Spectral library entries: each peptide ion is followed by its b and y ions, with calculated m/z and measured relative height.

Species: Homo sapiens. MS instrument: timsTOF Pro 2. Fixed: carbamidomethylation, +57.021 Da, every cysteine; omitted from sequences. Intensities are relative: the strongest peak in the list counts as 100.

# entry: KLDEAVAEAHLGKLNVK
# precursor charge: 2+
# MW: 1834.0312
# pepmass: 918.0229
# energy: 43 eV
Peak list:
[357.213,93%] [b3]
[656.361,100%] [b6]
[658.425,78%] [y6]
[727.398,58%] [b7]
[856.441,51%] [b8]
[908.568,52%] [y8]
[927.478,53%] [b9]
[979.605,13%] [y9]
[1064.537,78%] [b10]
[1108.647,58%] [y10]
[1177.621,43%] [b11]
[1278.753,87%] [y12]
[1362.738,45%] [b13]
[1589.865,64%] [b15]

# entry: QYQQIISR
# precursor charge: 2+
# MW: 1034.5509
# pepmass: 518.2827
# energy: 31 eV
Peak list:
[375.235,75%] [y3]
[420.188,77%] [b3]
[488.319,54%] [y4]
[616.378,100%] [y5]
[744.436,61%] [y6]
[907.500,57%] [y7]

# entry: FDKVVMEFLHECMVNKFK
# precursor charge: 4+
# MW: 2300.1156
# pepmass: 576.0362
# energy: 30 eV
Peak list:
[391.198,99%] [b3]
[422.276,84%] [y3]
[490.266,100%] [b4]
[536.319,87%] [y4]
[596.784,83%] [y9++]
[635.388,71%] [y5]
[720.375,39%] [b6]
[849.417,20%] [b7]
[856.901,61%] [y13++]
[906.436,92%] [y14++]
[1004.478,58%] [b16++]
[1055.501,32%] [y8]
[1192.560,12%] [y9]

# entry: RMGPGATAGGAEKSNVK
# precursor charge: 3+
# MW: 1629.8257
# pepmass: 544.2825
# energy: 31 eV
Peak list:
[480.759,70%] [y10++]
[570.282,71%] [b6]
[575.351,52%] [y5]
[742.366,100%] [b8]
[775.431,50%] [y7]
[960.511,44%] [y10]

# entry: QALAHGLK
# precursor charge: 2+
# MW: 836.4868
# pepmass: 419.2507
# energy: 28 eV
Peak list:
[200.103,45%] [b2]
[260.197,74%] [y2]
[313.187,56%] [b3]
[317.218,51%] [y3]
[454.277,100%] [y4]
[521.283,73%] [b5]
[525.314,78%] [y5]
[578.305,52%] [b6]
[638.398,85%] [y6]
[691.389,34%] [b7]
[709.436,98%] [y7]

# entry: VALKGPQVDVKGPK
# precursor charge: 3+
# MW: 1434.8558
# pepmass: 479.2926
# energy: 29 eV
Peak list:
[244.166,34%] [y2]
[301.187,55%] [y3]
[429.282,47%] [y4]
[469.313,65%] [b5]
[484.282,63%] [y9++]
[512.793,5%] [y10++]
[528.350,33%] [y5]
[576.840,62%] [y11++]
[633.382,51%] [y12++]
[643.377,77%] [y6]
[645.382,72%] [b13++]
[668.901,84%] [y13++]
[694.425,28%] [b7]
[742.446,31%] [y7]
[793.493,54%] [b8]
[870.504,14%] [y8]
[908.520,27%] [b9]
[967.557,100%] [y9]
[1007.588,13%] [b10]
[1024.579,49%] [y10]
[1152.674,29%] [y11]

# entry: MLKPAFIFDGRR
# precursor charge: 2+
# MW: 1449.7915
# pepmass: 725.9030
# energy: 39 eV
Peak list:
[373.227,84%] [b3]
[388.242,62%] [y3]
[470.280,69%] [b4]
[650.337,53%] [y5]
[763.421,11%] [y6]
[801.469,49%] [b7]
[910.489,12%] [y7]
[948.538,21%] [b8]
[1063.564,64%] [b9]
[1078.579,100%] [y9]
[1276.687,53%] [b11]

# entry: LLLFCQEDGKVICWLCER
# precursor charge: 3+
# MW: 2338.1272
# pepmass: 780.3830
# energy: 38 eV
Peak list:
[227.175,41%] [b2]
[340.259,46%] [b3]
[464.192,75%] [y3]
[577.276,72%] [y4]
[652.339,36%] [b11++]
[660.831,71%] [y10++]
[763.356,58%] [y5]
[775.417,35%] [b6]
[782.866,51%] [y12++]
[846.895,78%] [y13++]
[904.460,100%] [b7]
[923.386,86%] [y6]
[926.911,81%] [y14++]
[1000.445,61%] [y15++]
[1019.487,69%] [b8]
[1036.470,52%] [y7]
[1056.987,66%] [y16++]
[1113.529,49%] [y17++]
[1135.539,20%] [y8]
[1204.603,7%] [b10]
[1263.634,18%] [y9]
[1303.672,15%] [b11]
[1320.655,16%] [y10]
[1416.755,45%] [b12]

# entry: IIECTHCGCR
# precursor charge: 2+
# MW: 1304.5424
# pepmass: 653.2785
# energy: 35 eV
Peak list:
[227.175,72%] [b2]
[356.218,42%] [b3]
[392.171,76%] [y3]
[552.202,100%] [y4]
[617.296,68%] [b5]
[689.261,90%] [y5]
[754.355,40%] [b6]
[790.308,57%] [y6]
[950.339,47%] [y7]
[1079.382,73%] [y8]
[1192.466,37%] [y9]

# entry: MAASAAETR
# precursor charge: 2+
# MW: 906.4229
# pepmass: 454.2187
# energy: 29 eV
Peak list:
[274.122,51%] [b3]
[361.154,43%] [b4]
[405.209,52%] [y3]
[432.191,100%] [b5]
[476.246,38%] [y4]
[503.228,48%] [b6]
[547.283,51%] [y5]
[632.271,54%] [b7]
[634.315,94%] [y6]
[776.390,28%] [y8]

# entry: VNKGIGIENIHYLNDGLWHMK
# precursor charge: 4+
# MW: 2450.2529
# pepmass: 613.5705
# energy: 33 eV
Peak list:
[399.235,57%] [b4]
[415.212,99%] [y3]
[512.319,22%] [b5]
[601.292,65%] [y4]
[714.376,34%] [y5]
[771.397,86%] [y6]
[885.425,100%] [y14++]
[970.478,80%] [y16++]
[1276.614,9%] [y10]

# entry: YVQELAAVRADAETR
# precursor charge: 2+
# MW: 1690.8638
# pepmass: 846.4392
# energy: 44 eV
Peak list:
[276.167,70%] [y2]
[405.209,100%] [y3]
[476.246,91%] [y4]
[662.310,67%] [y6]
[874.467,14%] [b8]
[1030.568,59%] [b9]
[1216.632,68%] [b11]
[1416.712,36%] [b13]